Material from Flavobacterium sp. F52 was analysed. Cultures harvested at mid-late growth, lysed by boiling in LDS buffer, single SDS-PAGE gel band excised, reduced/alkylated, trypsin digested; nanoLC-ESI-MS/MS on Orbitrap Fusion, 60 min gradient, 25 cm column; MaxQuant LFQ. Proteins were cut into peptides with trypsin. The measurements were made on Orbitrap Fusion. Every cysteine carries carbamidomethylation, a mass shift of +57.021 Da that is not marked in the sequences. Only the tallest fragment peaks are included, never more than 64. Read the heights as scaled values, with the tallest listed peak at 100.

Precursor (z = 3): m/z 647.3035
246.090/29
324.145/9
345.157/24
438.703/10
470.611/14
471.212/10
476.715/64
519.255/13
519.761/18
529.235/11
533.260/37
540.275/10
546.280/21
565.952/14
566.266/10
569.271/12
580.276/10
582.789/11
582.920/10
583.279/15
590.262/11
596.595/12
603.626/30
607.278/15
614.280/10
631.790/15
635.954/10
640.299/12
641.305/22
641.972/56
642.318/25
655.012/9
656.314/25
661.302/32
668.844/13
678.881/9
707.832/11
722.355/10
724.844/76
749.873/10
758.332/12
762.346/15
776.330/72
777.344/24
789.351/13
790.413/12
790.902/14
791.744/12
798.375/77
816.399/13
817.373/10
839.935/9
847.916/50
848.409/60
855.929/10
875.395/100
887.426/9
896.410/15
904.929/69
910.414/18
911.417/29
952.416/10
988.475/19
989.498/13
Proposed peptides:
* MNVFHWHLVDDQGWR, probability 0.99
Formula: C89H122N26O22S | Precursor mass error: -3.1 ppm | Bond coverage: 10 of 14 | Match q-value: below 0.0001
Assigned peaks: 246.09: b2; 324.15: int HW; 345.16: b3; 471.21: int FHW; 476.72: b7²⁺; 533.26: b8²⁺; 546.28: y4; 582.79: b9²⁺; 603.63: y14³⁺; 631.79: b10-NH3²⁺; 640.30: b10²⁺; 641.31: precursor-H2O³⁺; 656.31: y10²⁺; 661.30: y5; 724.84: y11²⁺; 776.33: y6; 798.38: y12²⁺; 847.92: y13²⁺; 875.40: y7; 896.41: y14-NH3²⁺; 904.93: y14²⁺; 952.42: b7; 988.48: y8